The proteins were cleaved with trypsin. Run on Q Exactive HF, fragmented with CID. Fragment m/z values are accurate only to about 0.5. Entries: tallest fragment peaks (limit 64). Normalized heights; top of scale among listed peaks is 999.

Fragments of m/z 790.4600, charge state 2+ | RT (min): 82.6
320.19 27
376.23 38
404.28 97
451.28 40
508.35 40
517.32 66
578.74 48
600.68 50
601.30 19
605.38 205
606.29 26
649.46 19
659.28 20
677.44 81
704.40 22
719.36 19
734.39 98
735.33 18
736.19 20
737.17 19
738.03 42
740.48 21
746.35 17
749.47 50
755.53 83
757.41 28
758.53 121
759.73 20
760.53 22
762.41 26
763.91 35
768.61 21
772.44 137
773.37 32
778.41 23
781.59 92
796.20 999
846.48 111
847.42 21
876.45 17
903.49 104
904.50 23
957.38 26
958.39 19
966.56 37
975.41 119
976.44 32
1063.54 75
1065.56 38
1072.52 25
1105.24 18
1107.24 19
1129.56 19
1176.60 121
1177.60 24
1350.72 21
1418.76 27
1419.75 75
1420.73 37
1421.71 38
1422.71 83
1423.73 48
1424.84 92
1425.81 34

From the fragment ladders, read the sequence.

The precursor ion at m/z 790.4600 carries charge 2+, so its neutral mass is 1578.905 Da.

y ions, from the C-terminus, starting at water plus a proton (19.018):
y1 451.28: +432.26 = K(+304.21)
y2 508.35: +57.07 = G
y? 749.47: +241.12 = a gap that could be L/I + Q
y? 846.48: +97.01 = P
y? 903.49: +57.01 = G
y? 1063.54: +160.05 = C(+57.02)
y? 1176.60: +113.06 = L/I
Gap between the last y ion and the whole peptide (MH+): 403.31 = V with the terminal +304.21

We read the b series from the N-terminus, starting from a proton (1.007):
b1 404.28: +403.27 = V with the terminal +304.21
b2 517.32: +113.04 = L/I
b3 677.44: +160.12 = C(+57.02)
b4 734.39: +56.95 = G
b? 1072.52: +338.13 = a gap of unknown composition
b? 1129.56: +57.04 = G
Subtract the last b ion from the whole peptide (MH+, less water): 432.34 = K(+304.21)

Together the steps give (+304.21)-VLC(+57.02)GP[241.12]GK(+304.21), with each open stretch written as its mass. Read L as L or I.

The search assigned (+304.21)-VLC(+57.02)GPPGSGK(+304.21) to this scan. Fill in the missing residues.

241.12 Da is PGS, whose residues add up to 241.106.
Peptide mass: 1578.905 Da (calculated).

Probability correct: 99%
Matched peaks:
  1176.60 y9
  846.48 y6
  903.49 y7
  734.39 b4
  404.28 b1
  781.59 precursor-H2O++
  677.44 b3
  1063.54 y8
  517.32 b2
  749.47 y5
  508.35 y2
  451.28 y1
  376.23 a1
  1072.52 b8
  1177.60 y9 isotope
  904.50 y7 isotope
  847.42 y6 isotope
  1129.56 b9
  649.46 a3
  735.33 b4 isotope